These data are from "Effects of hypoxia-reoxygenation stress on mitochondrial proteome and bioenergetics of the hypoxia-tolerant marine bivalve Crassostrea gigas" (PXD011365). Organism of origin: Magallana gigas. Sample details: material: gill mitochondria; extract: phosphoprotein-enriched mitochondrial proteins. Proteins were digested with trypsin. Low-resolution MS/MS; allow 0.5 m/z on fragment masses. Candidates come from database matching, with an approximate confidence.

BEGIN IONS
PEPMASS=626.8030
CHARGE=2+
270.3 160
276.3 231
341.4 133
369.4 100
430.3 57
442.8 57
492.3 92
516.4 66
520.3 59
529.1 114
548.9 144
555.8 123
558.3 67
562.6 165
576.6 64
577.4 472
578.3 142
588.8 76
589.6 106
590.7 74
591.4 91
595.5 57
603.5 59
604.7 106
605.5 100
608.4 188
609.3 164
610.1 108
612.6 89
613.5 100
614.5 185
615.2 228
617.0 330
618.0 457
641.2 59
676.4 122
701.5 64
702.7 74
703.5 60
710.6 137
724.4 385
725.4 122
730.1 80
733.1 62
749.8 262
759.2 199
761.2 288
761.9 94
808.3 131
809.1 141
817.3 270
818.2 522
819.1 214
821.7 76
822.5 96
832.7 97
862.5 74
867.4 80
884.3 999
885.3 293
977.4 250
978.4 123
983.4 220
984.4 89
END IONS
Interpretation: VGLVC(+57.02)FGEDTR (99%)
Modifications: carbamidomethylation on C5
Chemical formula: C53H85N15O18S
Monoisotopic mass: 1251.5918 Da
Mass error: -0.3 ppm
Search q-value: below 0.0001
Observed mass: 1251.591 Da
Order taken from the database: V1-G2, T10-R11
Peak annotations:
884.3  y7
577.4  y5
618.0  prec-H2O(2+)
724.4  y6
885.3  y7 13C
977.4  b9
276.3  y2
983.4  y8
270.3  b3
548.9  y9(2+)
578.3  y5 13C
341.4  a4
978.4  b9 13C
676.4  b6
725.4  y6 13C
529.1  b5
369.4  b4
492.3  y8(2+)
984.4  y8 13C
867.4  y7-NH3
862.5  b8
520.3  y4
442.8  y7(2+)